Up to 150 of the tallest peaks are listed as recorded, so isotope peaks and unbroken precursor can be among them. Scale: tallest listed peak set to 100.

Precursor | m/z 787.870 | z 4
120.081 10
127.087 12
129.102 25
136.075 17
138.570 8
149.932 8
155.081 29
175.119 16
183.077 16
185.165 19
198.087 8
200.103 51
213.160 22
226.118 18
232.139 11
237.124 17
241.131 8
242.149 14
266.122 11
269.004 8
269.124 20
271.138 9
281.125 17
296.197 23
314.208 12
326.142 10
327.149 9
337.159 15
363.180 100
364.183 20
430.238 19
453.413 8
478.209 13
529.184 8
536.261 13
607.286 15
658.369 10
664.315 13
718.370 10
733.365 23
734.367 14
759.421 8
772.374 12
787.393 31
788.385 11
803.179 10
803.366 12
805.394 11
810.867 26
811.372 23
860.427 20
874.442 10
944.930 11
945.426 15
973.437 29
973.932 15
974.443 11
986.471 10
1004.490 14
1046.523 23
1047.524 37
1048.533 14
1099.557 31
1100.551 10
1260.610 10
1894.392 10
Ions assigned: 175.12 (y1), 232.14 (y2), 363.18 (y3), 478.21 (y4), 733.37 (y7), 810.87 (y15++), 944.93 (y18++), 973.44 (y19++), 200.10 (b2), 271.14 (b3), 536.26 (b6), 607.29 (b7), 664.32 (b8), 860.43 (b10), 1004.49 (b12), 1260.61 (b15), 266.12 (y5-H2O++), 183.08 (b2-NH3), 986.47 (b12-H2O), 127.09 (int(GP-CO)), 155.08 (int(GP)), 226.12 (int(AGP)), 269.12 (int(PGN)), 337.16 (int(AGAH)), 120.08 (imm. F), 364.18 (y3 isotope), 734.37 (y7 isotope), 811.37 (y15++ isotope), 945.43 (y18++ isotope), 973.93 (y19++ isotope)
Match: AQAGAHAGPVGSAQGPGNPGFGEERDLAADMGR
P(correct): 90%
Formula: C130H202N44O46S
Calculated monoisotopic mass: 3147.4541 Da
Matched intensity: 54%
Neutral mass: 3147.451 Da
Stretches of unproven order: A1-Q2, G4-H6, P9-V10, G11-S12, A13-Q14, P16-N18, P19-D26, L27-A29

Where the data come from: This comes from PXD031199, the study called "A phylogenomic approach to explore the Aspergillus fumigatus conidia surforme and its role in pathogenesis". Conditions of this sample: material: conidial surface peptides (trypsin shaving); medium: potato dextrose agar. Protease for the digest: trypsin. Measurements were performed with Q Exactive HF as the instrument.